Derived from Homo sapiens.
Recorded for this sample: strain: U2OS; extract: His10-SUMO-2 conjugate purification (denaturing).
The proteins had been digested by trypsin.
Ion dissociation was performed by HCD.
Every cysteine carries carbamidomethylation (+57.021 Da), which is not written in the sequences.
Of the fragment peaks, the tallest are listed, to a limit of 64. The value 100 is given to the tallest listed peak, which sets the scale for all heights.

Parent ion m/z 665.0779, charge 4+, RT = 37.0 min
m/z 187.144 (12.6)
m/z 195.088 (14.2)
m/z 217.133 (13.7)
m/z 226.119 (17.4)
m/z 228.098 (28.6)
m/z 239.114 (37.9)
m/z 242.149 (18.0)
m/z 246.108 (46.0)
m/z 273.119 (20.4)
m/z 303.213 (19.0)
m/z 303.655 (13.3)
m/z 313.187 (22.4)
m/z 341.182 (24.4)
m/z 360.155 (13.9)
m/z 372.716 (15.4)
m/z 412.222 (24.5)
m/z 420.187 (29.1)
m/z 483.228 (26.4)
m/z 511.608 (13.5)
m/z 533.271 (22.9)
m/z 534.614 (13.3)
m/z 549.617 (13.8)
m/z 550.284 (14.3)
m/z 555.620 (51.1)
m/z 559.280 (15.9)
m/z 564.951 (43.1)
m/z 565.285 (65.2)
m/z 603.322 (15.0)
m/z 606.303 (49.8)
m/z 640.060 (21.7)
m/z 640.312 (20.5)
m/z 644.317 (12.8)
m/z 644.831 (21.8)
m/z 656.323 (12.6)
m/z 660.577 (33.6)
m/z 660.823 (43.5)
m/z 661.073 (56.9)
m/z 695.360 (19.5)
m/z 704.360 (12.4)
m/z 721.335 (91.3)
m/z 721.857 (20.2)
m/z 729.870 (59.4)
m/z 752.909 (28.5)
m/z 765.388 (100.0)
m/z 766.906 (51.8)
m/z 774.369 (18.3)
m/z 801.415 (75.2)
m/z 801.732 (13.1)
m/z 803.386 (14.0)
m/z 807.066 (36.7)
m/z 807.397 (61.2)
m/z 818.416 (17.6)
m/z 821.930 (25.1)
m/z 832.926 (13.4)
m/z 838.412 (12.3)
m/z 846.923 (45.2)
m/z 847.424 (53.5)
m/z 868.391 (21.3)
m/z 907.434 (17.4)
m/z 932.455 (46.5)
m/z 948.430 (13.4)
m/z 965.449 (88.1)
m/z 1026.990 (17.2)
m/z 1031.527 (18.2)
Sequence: THVRIHTGDRPYVCPFDGCNKK (0.90)
Theoretical neutral mass: 2656.2751 Da
Bonds covered: 7 of 21
Organism: Homo sapiens
Order taken from the database: T1-H2, V3-H6, T7-V13, G18-K22
Fragment annotation: y6 = 721.335, y8 = 965.449, b14(3+) 13C = 565.285, y20(3+) 13C = 807.397, p-NH3(4+) 13C = 661.073, b14(2+) 13C = 847.424, b13(2+) = 766.906, y5 = 606.303, b14(2+) = 846.923, p-NH3(4+) = 660.823, b14(3+) = 564.951, b2 = 239.114, y20(3+) = 807.066, p-H2O(4+) = 660.577, y8(2+) = 483.228, y7 = 868.391, b6(2+) = 372.716, PFD internal = 360.155, b13(3+) = 511.608, y8-NH3 = 948.430, y5(2+) = 303.655, b14-NH3(2+) = 838.412